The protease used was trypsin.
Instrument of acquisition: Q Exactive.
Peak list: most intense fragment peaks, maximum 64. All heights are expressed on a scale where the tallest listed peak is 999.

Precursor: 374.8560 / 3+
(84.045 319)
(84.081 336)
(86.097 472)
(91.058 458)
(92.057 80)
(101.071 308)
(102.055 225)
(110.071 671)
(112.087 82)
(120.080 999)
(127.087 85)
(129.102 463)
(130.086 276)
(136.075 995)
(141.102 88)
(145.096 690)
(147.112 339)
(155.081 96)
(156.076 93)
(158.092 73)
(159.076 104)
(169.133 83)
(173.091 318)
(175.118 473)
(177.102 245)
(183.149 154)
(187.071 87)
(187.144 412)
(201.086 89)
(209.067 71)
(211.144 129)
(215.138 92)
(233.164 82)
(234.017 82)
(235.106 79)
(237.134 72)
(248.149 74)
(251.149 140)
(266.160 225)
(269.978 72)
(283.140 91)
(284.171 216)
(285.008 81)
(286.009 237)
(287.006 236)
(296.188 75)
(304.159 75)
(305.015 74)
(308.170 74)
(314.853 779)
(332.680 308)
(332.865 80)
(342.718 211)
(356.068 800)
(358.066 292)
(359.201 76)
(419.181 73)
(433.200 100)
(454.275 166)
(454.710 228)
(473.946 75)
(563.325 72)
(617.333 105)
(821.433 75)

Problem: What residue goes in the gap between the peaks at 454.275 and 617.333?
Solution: Subtraction gives 163.058, which matches the residue mass of tyrosine (Y) (163.063).

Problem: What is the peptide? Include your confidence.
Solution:
#1 TAEGFYAVHK: 99%

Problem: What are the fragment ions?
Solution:
* 147.112 = y1
* 284.171 = y2
* 454.275 = y4
* 617.333 = y5
* 821.433 = y7
* 173.091 = b2
* 129.102 = y1-H2O
* 130.086 = y1-NH3
* 266.160 = y2-H2O
* 155.081 = b2-H2O
* 145.096 = a2
* 308.170 = int. AVH
* 84.045 = imm. E-H2O
* 84.081 = imm. K-NH3
* 102.055 = imm. E
* 110.071 = imm. H
* 120.080 = imm. F
* 136.075 = imm. Y

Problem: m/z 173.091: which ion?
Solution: The signal at m/z 173.091 corresponds to b2, namely the first 2 residues (TA), charge 1+.

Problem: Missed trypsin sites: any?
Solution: No missed sites.

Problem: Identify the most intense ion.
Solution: At m/z 120.080 the ion is imm. F, which denotes the immonium ion of phenylalanine.

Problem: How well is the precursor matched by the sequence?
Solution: The m/z calculates to 374.8575, so the error is -3.9 ppm.